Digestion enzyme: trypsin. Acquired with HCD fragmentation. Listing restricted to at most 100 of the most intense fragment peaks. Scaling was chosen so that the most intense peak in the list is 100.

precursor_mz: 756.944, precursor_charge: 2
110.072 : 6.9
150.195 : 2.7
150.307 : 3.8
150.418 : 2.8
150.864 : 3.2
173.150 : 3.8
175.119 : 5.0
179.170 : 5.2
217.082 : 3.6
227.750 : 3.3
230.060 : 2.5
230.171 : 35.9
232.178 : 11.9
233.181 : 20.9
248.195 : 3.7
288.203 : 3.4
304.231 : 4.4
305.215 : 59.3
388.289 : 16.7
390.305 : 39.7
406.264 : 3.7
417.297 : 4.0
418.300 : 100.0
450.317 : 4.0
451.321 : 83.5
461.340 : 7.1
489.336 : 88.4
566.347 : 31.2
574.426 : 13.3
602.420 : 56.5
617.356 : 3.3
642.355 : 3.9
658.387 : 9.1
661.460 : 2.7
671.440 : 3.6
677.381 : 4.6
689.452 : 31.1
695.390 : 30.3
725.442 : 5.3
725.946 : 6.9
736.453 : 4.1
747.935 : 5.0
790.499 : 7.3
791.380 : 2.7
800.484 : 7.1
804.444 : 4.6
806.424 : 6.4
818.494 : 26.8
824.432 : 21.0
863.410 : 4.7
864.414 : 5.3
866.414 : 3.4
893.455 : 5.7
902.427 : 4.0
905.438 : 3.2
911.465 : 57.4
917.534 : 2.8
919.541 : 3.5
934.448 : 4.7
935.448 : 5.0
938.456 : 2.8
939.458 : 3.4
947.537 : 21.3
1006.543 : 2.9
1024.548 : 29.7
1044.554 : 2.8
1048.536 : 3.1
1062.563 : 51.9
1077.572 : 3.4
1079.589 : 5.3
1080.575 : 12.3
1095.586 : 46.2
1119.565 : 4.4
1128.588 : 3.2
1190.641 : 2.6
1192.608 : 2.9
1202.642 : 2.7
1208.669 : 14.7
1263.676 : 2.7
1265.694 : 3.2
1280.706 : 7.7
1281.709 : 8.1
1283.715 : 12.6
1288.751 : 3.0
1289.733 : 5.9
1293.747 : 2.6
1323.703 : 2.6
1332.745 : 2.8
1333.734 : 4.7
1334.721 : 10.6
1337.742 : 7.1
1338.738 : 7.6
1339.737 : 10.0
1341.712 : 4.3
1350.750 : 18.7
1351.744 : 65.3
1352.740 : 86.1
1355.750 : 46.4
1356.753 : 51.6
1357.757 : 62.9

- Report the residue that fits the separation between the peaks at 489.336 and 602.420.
  The residue matching the gap of 113.084 is leucine or isoleucine (L/I), residue mass 113.084.

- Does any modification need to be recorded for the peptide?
  Affirmative: a TMTpro tag on the N-terminus and a TMTpro tag on K8.

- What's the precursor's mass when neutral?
  With 1.00728 as the proton mass, (m/z − 1.00728) × 2 = 1511.873 Da.

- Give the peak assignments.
  451.321 (y1 +K[TMTpro]), 566.347 (y2 +D), 695.390 (y3 +E), 824.432 (y4 +E), 911.465 (y5 +S), 1024.548 (y6 +L), 1095.586 (y7 +A), 418.300 (b1 +[TMTpro]-L), 489.336 (b2 +A), 602.420 (b3 +L), 689.452 (b4 +S), 818.494 (b5 +E), 947.537 (b6 +E), 1062.563 (b7 +D), 677.381 (y3-18), 806.424 (y4-18), 893.455 (y5-18), 1006.543 (y6-18), 1077.572 (y7-18), 671.440 (b4-18), 800.484 (b5-18), 1044.554 (b7-18), 390.305 (a1), 461.340 (a2), 574.426 (a3), 661.460 (a4), 790.499 (a5), 919.541 (a6), 747.935 (precursor-18(2+)), 217.082 (int SE), 305.215 (intact tag)

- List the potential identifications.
  [TMTpro]-LALSEEDK[TMTpro]
How sure: very high

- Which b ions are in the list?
  b1, b2, b3, b4, b5, b6 and b7.

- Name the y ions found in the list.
  y1, y2, y3, y4, y5, y6 and y7.